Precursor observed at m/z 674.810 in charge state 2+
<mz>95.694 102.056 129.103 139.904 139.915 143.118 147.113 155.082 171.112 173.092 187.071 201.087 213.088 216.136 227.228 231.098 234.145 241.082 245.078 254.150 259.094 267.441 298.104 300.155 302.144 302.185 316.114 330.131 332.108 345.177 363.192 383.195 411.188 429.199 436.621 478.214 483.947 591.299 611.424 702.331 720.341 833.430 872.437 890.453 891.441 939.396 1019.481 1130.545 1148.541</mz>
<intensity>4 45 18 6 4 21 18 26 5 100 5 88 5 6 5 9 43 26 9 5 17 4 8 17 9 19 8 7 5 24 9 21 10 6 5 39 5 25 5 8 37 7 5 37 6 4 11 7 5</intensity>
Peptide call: AEEEGIEIDESK
Match probability: 0.99
Alternatives: nothing close
PTMs: none
Bond coverage: 10 of 11
Neutral mass: 1347.605 Da
Order not shown by the fragments: A1-E2
Fragment matches: imm E (102.06); y1-H2O (129.10); int(GI-CO) (143.12); y1 (147.11); int(GI) (171.11); a2 (173.09); int(EG) (187.07); b2 (201.09); y2-H2O (216.14); int(EE-CO) (231.10); y2 (234.15); int(EE-H2O) (241.08); int(DE) (245.08); int(EE) (259.09); int(EEG-H2O) (298.10); int(EGI) (300.16); int(EEG) (316.11); b3 (330.13); int(DES) (332.11); y3-H2O (345.18); y3 (363.19); int(EEGI) (429.20); y4 (478.21); y5 (591.30); y6-H2O (702.33); y6 (720.34); y7 (833.43); y8-H2O (872.44); y8 (890.45); y9 (1019.48); y10 (1148.54)

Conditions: Organism of origin: Arabidopsis thaliana. Experimental condition: strain: Col-0; genotype: wild type; extract: heat-stable protein fraction. Proteolytic enzyme: trypsin. Mass spectrometer: Q Exactive HF. Fragmentation method: HCD.